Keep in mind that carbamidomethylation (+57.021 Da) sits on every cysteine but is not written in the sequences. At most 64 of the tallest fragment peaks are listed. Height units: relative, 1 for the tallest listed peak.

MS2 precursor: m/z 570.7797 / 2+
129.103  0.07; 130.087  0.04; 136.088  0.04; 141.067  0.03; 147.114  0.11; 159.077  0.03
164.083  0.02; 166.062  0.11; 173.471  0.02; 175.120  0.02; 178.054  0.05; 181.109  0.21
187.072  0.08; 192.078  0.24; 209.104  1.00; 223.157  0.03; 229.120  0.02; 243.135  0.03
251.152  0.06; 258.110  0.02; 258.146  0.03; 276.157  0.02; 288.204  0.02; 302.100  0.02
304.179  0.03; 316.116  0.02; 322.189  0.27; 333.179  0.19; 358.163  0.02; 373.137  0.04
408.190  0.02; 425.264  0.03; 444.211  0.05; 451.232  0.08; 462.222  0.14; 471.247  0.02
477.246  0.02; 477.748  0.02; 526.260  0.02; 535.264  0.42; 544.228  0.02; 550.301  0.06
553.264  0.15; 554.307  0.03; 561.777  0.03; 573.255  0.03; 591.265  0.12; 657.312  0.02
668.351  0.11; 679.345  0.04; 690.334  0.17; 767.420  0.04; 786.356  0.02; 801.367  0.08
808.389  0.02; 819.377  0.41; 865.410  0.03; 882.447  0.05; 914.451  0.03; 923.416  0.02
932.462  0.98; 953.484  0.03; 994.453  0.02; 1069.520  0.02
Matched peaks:
147.114	y(1)
276.157	y(2)
333.179	y(3)
462.222	y(4)
591.265	y(5)
690.334	y(6)
819.377	y(7)
932.462	y(8)
1069.520	y(9)
535.264	y(9)(2+)
209.104	b(2)
322.189	b(3)
451.232	b(4)
550.301	b(5)
679.345	b(6)
808.389	b(7)
865.410	b(8)
994.453	b(9)
129.103	y(1)-H2O
130.087	y(1)-NH3
258.146	y(2)-H2O
444.211	y(4)-H2O
573.255	y(5)-H2O
801.367	y(7)-H2O
914.451	y(8)-H2O
526.260	y(9)-H2O(2+)
304.179	b(3)-H2O
181.109	a(2)
561.777	precursor-H2O(2+)
159.077	int. EG-CO
187.072	int. EG
223.157	int. HL-CO
229.120	int. EV
243.135	int. LE
251.152	int. HL
316.116	int. EEG
358.163	int. EVE
471.247	int. LEVE
Sequence: AHLEVEEGEK [firm, 99%]
Mods: none; Theoretical neutral mass: 1139.5459 Da; Precursor error: -0.9 ppm; Explained intensity: 81%; Cleavages seen: 9 of 9; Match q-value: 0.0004; Protein match: DNA-directed RNA polymerase subunit beta' (rpoC, Q1Q127); Position in protein: 1081-1090; Taxon: Kuenenia stuttgartiensis; Neutral mass: 1139.545 Da; Residues whose order the peaks leave open: none

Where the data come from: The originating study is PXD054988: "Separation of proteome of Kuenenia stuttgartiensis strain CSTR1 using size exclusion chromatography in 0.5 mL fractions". Taxon: Candidatus Kuenenia stuttgartensis. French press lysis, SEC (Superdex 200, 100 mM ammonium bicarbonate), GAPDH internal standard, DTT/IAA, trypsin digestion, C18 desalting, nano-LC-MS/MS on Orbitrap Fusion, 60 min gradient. Experimental condition: run type: fraction series; strain: CSTR1; material: cell extract; extract: size exclusion fraction F4 (0.5 mL); fraction: F4. Digestion protease: trypsin. Spectra were recorded on Orbitrap Fusion using HCD fragmentation.